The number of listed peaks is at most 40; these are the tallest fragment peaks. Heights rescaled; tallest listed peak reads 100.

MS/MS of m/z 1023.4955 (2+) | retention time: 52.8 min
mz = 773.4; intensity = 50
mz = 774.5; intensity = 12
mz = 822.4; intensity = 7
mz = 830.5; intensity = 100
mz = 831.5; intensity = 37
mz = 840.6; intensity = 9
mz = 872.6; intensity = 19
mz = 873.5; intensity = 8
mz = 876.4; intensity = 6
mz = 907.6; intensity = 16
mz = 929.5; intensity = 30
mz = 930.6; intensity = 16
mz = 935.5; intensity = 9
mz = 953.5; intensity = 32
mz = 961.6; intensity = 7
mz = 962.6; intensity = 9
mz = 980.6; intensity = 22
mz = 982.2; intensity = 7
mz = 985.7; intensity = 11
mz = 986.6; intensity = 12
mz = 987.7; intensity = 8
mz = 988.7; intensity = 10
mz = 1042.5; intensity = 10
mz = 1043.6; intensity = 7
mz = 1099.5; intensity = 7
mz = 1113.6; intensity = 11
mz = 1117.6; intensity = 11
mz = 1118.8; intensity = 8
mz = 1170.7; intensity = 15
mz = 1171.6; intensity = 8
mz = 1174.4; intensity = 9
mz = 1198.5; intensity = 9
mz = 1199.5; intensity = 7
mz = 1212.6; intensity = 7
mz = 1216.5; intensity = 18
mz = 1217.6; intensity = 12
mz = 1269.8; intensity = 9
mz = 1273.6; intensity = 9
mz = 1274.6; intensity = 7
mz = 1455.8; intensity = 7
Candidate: VSSSDDGEVQIVPASE[+57.0215]LEK
Reliability: 0.20
Next best: VSSSDDGEVQIVPASELE[+57.0215]K (prob. 0.20)
Precursor neutral mass: 2044.976 Da
Fragment ions (first sequence):
ion	m/z
y7	830.5
y7 isotope	831.5
y8	929.5
b12	1216.5
y10	1170.7
b12 isotope	1217.6
b11	1117.6
y9	1042.5
y11	1269.8
y10 isotope	1171.6
b11 isotope	1118.8
y9 isotope	1043.6
b11-18	1099.5
y13	1455.8
b9	876.4

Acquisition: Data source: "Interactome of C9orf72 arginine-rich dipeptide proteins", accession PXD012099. Sampled organism(s): Drosophila melanogaster. The sample: material: brain (adult neurons); genotype: elavGS-driven polyPR (90-100 repeats) with GSTAP tag; treatment: bait: polyPR; extract: tandem affinity purification (GSTAP). Enzyme used for proteolysis: trypsin. Note that the data were acquired on LTQ Orbitrap Velos with CID fragmentation. Low-resolution MS/MS; allow 0.5 m/z on fragment masses.